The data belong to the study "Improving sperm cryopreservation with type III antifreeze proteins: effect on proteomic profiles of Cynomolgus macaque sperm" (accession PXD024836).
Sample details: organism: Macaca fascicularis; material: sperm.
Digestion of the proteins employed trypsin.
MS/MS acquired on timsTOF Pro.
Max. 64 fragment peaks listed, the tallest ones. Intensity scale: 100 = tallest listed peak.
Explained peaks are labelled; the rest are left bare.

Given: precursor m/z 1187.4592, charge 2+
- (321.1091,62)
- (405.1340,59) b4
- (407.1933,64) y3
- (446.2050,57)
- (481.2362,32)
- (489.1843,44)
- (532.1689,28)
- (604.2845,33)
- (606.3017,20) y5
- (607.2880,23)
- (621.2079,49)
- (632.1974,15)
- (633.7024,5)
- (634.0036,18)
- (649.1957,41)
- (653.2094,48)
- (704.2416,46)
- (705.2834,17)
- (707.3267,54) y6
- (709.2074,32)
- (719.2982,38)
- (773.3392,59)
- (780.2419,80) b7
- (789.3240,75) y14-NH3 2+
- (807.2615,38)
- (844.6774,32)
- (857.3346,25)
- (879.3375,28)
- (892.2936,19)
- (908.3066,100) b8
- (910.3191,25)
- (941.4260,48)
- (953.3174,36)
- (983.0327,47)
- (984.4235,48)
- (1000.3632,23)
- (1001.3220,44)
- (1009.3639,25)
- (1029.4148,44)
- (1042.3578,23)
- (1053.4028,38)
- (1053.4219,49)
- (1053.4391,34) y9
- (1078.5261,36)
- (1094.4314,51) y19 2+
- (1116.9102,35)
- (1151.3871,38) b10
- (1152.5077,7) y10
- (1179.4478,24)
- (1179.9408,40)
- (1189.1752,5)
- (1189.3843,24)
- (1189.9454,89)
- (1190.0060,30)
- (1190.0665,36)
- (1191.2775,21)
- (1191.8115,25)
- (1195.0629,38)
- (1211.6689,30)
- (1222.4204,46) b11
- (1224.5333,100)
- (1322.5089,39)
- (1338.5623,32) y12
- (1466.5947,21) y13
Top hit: ADMSEDMQQDAVDC[Carbamidomethyl]ATQAMEK
ID confidence: secure, 99%
Lower-ranked matches: none
Chemical formula: C91H148N26O40S4
Error: -8.0 ppm
Cleavages seen: 11 of 20
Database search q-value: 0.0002
Residues the ladder does not order: A1-D2, M3-S4, E5-M7, D13-A15, Q17-A18, M19-K21